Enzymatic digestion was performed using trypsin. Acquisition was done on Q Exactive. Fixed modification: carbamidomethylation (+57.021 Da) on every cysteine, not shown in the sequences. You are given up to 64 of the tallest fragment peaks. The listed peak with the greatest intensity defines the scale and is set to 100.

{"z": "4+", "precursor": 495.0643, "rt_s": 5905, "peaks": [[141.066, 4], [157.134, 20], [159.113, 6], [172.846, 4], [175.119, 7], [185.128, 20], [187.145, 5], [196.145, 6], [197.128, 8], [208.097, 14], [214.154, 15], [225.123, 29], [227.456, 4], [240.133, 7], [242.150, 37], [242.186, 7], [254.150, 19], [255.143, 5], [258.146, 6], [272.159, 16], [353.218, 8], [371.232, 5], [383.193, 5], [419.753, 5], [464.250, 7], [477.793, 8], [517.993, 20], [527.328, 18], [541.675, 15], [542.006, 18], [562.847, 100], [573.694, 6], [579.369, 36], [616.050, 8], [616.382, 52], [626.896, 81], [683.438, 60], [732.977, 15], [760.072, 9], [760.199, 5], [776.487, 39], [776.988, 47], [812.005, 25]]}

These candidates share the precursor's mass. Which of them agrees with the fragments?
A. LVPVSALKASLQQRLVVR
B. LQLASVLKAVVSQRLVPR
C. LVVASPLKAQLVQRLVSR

B - LQLASVLKAVVSQRLVPR.

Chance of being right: 99%
Ion assignments:
157.134  int LA-CO
175.119  y1
185.128  int LA
197.128  int VP
214.154  a2
225.123  b2-NH3
240.133  int ASV-H2O
242.150  b2
242.186  int LK
254.150  int LAS-H2O
255.143  y2-NH3
258.146  int ASV
272.159  int LAS
419.753  y7-NH3(2+)
477.793  y8(2+)
517.993  y14(3+)
527.328  y9(2+)
541.675  y15(3+)
542.006  y15(3+) M+1
562.847  y10(2+)
579.369  y16(3+)
626.896  y11(2+)
683.438  y12(2+)
732.977  y13(2+)
776.487  y14(2+)
776.988  y14(2+) M+1
812.005  y15(2+)